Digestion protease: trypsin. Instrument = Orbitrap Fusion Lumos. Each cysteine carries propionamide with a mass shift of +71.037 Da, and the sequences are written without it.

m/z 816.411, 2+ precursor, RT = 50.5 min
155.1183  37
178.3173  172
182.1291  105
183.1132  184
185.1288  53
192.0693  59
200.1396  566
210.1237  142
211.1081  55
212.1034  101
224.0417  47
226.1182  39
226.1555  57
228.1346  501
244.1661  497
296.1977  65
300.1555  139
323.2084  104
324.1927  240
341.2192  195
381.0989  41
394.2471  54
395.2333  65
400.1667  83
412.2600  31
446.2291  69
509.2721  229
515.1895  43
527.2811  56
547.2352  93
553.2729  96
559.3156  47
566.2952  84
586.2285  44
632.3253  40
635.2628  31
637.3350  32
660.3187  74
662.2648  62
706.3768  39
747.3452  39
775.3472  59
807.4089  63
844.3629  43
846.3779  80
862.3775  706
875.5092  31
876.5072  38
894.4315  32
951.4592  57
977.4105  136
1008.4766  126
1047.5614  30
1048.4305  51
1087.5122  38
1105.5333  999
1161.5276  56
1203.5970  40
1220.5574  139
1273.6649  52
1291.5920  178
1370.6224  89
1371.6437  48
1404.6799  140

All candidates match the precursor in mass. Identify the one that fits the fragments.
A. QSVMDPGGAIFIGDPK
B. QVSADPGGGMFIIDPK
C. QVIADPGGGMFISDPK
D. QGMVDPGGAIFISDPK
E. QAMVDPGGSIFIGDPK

Candidate C. Totals of matched b and y ions: 1 for A, 4 for B, 16 for C, 4 for D and 1 for E.

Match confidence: high
Peaks accounted for:
  185.1288 IA internal
  200.1396 a2
  210.1237 b2-H2O
  211.1081 b2-NH3
  212.1034 PGG internal
  226.1555 y2-H2O
  228.1346 b2
  244.1661 y2
  300.1555 IAD internal
  323.2084 b3-H2O
  324.1927 b3-NH3
  341.2192 b3
  394.2471 b4-H2O
  395.2333 b4-NH3
  400.1667 PGGGM internal
  412.2600 b4
  446.2291 y4
  509.2721 b5-H2O
  527.2811 b5
  547.2352 PGGGMF internal
  553.2729 y11(2+)
  559.3156 y5
  706.3768 y6
  807.4089 p-H2O(2+)
  894.4315 y8
  951.4592 y9
  1008.4766 y10
  1087.5122 y11-H2O
  1105.5333 y11
  1220.5574 y12
  1291.5920 y13
  1370.6224 b14-H2O
  1371.6437 b14-NH3
  1404.6799 y14